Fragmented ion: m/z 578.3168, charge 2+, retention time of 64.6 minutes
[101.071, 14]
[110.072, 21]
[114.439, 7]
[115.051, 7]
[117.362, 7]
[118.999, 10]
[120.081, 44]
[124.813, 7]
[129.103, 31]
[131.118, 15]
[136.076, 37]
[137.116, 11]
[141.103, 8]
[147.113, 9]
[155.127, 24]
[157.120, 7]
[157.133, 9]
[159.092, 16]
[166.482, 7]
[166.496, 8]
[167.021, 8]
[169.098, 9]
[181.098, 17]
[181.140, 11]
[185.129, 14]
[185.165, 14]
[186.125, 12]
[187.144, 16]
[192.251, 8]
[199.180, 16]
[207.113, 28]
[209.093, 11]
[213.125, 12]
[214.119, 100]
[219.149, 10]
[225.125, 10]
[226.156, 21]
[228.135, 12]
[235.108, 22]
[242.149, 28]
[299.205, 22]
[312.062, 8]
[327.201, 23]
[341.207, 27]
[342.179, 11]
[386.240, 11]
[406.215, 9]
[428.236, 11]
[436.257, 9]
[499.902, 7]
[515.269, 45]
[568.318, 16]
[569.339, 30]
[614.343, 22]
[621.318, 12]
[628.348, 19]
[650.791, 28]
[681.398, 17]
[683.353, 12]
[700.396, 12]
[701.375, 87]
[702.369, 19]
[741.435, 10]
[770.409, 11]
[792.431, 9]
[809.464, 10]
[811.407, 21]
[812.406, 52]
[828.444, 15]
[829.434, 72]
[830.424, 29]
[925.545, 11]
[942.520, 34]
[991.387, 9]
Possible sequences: {"GGVIQSVSSWK(+8.01)": "99%"}
Monoisotopic mass: 1154.6175 Da | Precursor error: +1.3 ppm | Matched intensity: 43% | Cleavages seen: 9 of 10 | Source protein: Protein ARK2N (ARK2N, Q96B23) | Residues: 348-358 | Taxon: Homo sapiens | Order not fixed by the main ion series: none
Fragment assignments:
| m/z | ion |
|---|---|
| 155.127 | y1 |
| 341.207 | y2 |
| 428.236 | y3 |
| 515.269 | y4 |
| 614.343 | y5 |
| 701.375 | y6 |
| 829.434 | y7 |
| 942.520 | y8 |
| 115.051 | b2 |
| 214.119 | b3 |
| 327.201 | b4 |
| 137.116 | y1-H2O |
| 683.353 | y6-H2O |
| 812.406 | y7-NH3 |
| 406.215 | y7-H2O 2+ |
| 186.125 | a3 |
| 242.149 | internal IQ |
| 101.071 | imm. Q |
| 159.092 | imm. W |

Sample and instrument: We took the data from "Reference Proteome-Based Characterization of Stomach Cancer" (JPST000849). Organism: Homo sapiens. Proteins were cut into peptides with trypsin. Fragment spectra were generated by HCD and measured on Q Exactive.